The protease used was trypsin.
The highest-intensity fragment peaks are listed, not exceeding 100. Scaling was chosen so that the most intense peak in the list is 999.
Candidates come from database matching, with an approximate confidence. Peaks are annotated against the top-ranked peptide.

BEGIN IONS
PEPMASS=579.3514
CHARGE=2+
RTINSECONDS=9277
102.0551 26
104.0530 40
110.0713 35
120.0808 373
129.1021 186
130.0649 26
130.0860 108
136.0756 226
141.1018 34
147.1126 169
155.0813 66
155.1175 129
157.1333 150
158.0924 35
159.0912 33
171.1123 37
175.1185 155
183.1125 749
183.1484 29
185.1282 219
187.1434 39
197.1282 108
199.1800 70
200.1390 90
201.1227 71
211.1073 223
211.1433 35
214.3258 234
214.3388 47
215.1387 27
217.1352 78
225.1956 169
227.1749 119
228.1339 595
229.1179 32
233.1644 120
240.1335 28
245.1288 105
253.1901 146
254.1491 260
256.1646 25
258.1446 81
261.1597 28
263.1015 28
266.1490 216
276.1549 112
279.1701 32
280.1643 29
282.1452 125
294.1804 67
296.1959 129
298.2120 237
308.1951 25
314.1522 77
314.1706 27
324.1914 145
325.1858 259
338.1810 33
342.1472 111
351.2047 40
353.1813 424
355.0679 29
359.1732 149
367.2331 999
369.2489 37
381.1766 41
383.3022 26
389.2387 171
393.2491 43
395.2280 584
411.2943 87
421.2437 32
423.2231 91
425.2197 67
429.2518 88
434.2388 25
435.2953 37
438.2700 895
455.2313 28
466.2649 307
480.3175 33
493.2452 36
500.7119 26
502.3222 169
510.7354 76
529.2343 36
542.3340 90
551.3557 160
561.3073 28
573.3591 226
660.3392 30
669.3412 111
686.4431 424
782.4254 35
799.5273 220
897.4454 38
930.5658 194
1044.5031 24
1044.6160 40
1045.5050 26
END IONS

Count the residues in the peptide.
Peptide length = 10 residues.

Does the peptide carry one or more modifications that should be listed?
No.

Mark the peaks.
147.11,y(1)+ +K
276.15,y(2)+ +E
389.24,y(3)+ +L
502.32,y(4)+ +L
573.36,y(5)+ +A
686.44,y(6)+ +L
799.53,y(7)+ +L
930.57,y(8)+ +M
1044.62,y(9)+ +N
228.13,b(2)+ +LN
359.17,b(3)+ +M
129.10,y(1)-H2O+
130.09,y(1)-NH3+
258.14,y(2)-H2O+
211.11,b(2)-NH3+
342.15,b(3)-NH3+
455.23,b(4)-NH3+
200.14,a(2)+
298.21,internal-LLA
411.29,internal-LLAL
429.25,internal-MLLA
102.06,imm. E
104.05,imm. M

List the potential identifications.
LNMLLALLEK, good, 95%

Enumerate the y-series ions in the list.
y1, y2, y3, y4, y5, y6, y7, y8 and y9.

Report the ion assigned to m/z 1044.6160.
Assignment for m/z 1044.6160: y(9)+, i.e. the last 9 residues (NMLLALLEK), charge 1+.

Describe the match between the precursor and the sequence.
The deviation from the calculated m/z of 579.3518 is -0.6 ppm.